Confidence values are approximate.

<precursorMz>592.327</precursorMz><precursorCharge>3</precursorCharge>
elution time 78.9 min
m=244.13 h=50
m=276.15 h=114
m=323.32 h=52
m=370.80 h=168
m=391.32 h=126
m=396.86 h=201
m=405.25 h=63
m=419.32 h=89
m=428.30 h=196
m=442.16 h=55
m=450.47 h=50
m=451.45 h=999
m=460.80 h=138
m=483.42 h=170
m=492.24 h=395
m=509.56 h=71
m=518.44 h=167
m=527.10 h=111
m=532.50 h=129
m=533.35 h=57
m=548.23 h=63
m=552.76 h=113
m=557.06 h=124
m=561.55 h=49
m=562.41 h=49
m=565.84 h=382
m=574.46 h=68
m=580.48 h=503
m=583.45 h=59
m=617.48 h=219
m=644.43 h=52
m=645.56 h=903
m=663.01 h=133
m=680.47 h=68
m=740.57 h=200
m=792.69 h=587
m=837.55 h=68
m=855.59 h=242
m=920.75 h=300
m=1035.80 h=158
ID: [+304.2071]-NLLFQDC[+57.0215]EK[+304.2071]
ID confidence: 0.99
Modifications: a TMTpro tag on the N-terminus, carbamidomethylation on C7 and a TMTpro tag on K9
Formula: C66[13C]14H129N15[15N]4O23S
Matched intensity: 88%
Cleavages seen: 7 of 8
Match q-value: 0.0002
Source protein: Cytoskeleton-associated protein 2 (CKAP2, Q8WWK9)
Location: 556-564
Precursor neutral mass: 1773.959 Da
Order not shown by the fragments: N1-L2
Interpreted peaks:
451.45	y1+
645.56	b3+
792.69	b4+
580.48	y2+
492.24	y5++
565.84	y6++
920.75	b5+
855.59	y4+
617.48	a3+
396.86	b4++
740.57	y3+
428.30	y4++
483.42	y5-H2O++
370.80	y3++
518.44	b6++
1035.80	b6+
460.80	b5++
663.01	b8++
532.50	b2+
391.32	a1+
557.06	y6-H2O++
419.32	b1+ or y4-H2O++
509.56	b6-H2O++
837.55	y4-H2O+
533.35	b2+ iso1
323.32	b3++
562.41	y2-H2O+

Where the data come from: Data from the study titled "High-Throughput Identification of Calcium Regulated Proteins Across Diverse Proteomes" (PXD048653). organism=Homo sapiens. Recorded for this sample: strain: HEK293T; material: cell lysate, soluble fraction after heating; treatment: thermal gradient 42-62 °C (PISA). Enzymatic digestion was performed using trypsin. The instrument was Orbitrap Eclipse, and the fragmentation method was CID. Expect fragment mass errors of up to 0.5 m/z.